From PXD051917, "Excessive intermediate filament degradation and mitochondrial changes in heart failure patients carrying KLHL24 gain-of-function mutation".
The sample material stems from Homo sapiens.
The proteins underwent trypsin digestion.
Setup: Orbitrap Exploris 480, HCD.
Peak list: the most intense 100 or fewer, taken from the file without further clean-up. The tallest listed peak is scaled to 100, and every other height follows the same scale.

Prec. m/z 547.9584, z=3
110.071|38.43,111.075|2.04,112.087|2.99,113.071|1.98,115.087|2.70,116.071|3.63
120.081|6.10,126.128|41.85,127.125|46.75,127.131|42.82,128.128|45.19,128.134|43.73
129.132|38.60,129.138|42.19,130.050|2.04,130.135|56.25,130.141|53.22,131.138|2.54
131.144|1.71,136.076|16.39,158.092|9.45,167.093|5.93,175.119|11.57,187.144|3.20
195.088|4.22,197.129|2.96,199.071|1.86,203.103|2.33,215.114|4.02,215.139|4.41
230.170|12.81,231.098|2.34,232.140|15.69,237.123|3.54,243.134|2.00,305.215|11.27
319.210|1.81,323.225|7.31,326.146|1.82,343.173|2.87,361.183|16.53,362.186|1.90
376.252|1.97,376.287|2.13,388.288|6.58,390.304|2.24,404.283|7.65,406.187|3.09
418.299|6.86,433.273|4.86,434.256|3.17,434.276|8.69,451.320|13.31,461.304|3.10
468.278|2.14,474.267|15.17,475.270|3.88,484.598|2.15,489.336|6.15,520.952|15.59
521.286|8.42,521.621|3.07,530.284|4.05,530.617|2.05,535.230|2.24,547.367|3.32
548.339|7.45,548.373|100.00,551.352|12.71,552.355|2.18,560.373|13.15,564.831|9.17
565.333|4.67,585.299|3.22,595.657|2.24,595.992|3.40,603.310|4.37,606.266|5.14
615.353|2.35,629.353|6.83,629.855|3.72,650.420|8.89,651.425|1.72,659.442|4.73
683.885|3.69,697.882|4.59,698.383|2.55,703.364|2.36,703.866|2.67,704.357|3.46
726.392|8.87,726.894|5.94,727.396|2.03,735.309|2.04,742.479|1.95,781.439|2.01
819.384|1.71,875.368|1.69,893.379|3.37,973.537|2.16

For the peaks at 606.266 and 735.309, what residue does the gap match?
The spacing of 129.043 matches glutamate (E), whose residue mass is 129.043.

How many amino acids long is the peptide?
Residues: 12.

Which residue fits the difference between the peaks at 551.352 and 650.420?
The gap equals 99.068 and corresponds to valine (V), which has a residue mass of 99.068.

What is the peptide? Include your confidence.
1. [TMTpro]-VFVVGTEAEAC[Carbamidomethyl]R [99%]

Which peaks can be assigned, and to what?
imm R-NH3 112.087
imm F 120.081
reporter ion 126.128
reporter ion 127.125
reporter ion 127.131
reporter ion 128.128
reporter ion 128.134
reporter ion 129.132
reporter ion 129.138
reporter ion 130.135
reporter ion 130.141
reporter ion 131.138
reporter ion 131.144
y1-NH3 158.092
y1 175.119
intact tag 305.215
a1 376.287
b1 404.283
y3 406.187
y4 535.230
b2 551.352
b2+i 552.355
y5 606.266
b3 650.420
b3+i 651.425
y6 735.309
y8-H2O 875.368
y8 893.379

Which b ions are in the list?
b1, b2 and b3.

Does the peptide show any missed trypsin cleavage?
None.